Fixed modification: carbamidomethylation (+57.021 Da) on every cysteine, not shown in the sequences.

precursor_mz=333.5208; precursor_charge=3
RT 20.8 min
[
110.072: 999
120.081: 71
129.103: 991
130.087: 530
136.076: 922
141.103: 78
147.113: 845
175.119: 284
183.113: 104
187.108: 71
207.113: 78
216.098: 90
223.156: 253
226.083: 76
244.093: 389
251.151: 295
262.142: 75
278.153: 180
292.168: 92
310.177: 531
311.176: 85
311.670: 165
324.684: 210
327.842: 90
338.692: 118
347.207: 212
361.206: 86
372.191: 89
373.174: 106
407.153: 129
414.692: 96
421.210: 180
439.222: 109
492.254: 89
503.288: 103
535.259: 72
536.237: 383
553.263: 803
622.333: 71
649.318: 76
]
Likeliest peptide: HLKQDVMK - high
Error: +2.7 ppm | Explained intensity: 46% | Backbone bonds with an ion: 5 of 7 | Protein match: Carboxypeptidase (101740973, A0A8R1WLE0) | Position in protein: 352-359 | Order not fixed by the main ion series: H1-L2, K3-Q4
Assigned peaks:
m/z 110.07: H immonium
m/z 129.10: y1-H2O
m/z 147.11: y1
m/z 130.09: y1-NH3
m/z 251.15: b2
m/z 223.16: a2
m/z 278.15: y2
m/z 311.67: b5 2+
m/z 327.84: parent-NH3 3+
m/z 372.19: KQD internal
m/z 492.25: y4
m/z 361.21: b6 2+
m/z 622.33: b5

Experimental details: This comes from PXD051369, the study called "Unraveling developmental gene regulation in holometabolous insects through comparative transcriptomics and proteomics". Sample origin: Bombyx mori. Sample conditions: material: whole animal; time: pupa, day 3 post-pupation; stage: pupa. The protease here was trypsin. Note that the data were acquired on Orbitrap Exploris 480 with HCD fragmentation.